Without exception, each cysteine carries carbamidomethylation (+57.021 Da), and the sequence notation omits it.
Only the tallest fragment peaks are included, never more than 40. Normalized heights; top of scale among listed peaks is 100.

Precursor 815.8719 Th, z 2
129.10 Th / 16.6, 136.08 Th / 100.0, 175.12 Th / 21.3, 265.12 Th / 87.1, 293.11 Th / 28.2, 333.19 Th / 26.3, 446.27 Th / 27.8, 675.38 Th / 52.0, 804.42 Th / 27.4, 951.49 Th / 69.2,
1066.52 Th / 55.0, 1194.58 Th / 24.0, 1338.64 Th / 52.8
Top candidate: YEGSQDFETQLGTR [99%]
Modified residues: none
Matched intensity: 97%
Bonds covered: 9 of 13
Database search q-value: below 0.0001
Measured neutral mass: 1629.729 Da
Residues the ladder does not order: Y1-E2, G3-S4, T9-Q10, G12-T13
Fragment annotation:
  175.12 y1
  333.19 y3
  446.27 y4
  675.38 y6
  804.42 y7
  951.49 y8
  1066.52 y9
  1194.58 y10
  1338.64 y12
  293.11 b2
  265.12 a2
  136.08 immonium Y

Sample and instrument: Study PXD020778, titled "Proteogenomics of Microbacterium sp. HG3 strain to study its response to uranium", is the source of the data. Taxonomy: Microbacterium sp. The sample: strain: HG3. Proteolysis: trypsin. Source instrument: Q Exactive HF.